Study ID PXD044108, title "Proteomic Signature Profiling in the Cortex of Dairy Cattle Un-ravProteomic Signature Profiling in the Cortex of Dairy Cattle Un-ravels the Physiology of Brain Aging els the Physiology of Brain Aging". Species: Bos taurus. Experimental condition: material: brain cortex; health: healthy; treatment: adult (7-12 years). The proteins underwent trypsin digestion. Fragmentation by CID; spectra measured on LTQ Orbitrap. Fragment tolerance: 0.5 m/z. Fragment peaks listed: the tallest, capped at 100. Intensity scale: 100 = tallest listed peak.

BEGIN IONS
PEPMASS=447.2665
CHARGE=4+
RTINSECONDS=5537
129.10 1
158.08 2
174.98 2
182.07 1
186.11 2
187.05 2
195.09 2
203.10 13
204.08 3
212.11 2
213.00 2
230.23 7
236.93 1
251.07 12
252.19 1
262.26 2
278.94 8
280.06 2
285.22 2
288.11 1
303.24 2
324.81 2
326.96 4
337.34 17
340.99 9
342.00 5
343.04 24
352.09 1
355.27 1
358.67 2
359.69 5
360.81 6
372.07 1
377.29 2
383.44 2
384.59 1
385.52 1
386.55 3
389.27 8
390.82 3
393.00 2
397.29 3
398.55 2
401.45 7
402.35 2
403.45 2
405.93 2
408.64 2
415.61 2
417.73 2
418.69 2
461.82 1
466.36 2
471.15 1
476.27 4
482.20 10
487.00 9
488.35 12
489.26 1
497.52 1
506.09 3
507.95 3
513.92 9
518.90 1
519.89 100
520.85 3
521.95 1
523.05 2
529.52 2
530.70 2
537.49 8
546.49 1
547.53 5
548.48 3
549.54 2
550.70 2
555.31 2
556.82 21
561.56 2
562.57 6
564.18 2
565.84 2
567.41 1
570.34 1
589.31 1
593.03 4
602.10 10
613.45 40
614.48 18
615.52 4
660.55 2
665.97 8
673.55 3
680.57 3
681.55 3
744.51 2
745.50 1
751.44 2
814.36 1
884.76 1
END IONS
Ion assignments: {"389.27": "y3", "488.35": "y4", "673.55": "y6", "337.34": "y6++", "487.00": "y9++", "537.49": "y10++", "602.10": "y11++", "665.97": "y12++", "482.20": "y13+++", "519.89": "y14+++", "230.23": "b2", "343.04": "b3", "513.92": "y14-H2O+++", "212.11": "b2-H2O", "489.26": "y4 isotope"}
Matches:
* TQLLKETIGEGKVTLR	99%
Theoretical neutral mass: 1785.0360 Da
Mass error: +0.5 ppm
Bonds covered: 9 of 15
Protein match: Myelin-oligodendrocyte glycoprotein (MOG, P55803)
Protein positions: 97-112
Residues the ladder does not order: T1-Q2, I8-E10, G11-K12, T14-R16